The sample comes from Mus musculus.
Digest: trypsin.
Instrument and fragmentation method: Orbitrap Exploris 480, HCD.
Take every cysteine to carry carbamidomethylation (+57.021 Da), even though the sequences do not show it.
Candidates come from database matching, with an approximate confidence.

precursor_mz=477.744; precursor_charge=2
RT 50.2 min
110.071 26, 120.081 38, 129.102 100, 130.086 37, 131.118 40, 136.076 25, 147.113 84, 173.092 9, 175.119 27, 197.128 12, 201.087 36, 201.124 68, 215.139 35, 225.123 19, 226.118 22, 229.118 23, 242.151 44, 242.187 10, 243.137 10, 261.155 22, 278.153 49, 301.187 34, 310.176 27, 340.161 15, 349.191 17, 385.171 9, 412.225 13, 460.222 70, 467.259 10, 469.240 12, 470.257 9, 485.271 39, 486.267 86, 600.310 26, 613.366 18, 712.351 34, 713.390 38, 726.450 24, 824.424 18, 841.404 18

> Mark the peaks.
129.102 = y_1-H2O, 147.113 = y_1, 130.086 = y_1-NH3, 215.139 = a_2, 712.351 = y_6, 310.176 = y_2, 136.076 = immonium Y, 225.123 = b_2-H2O, 243.137 = b_2

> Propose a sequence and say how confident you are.
* LESESVYK - firm, 99%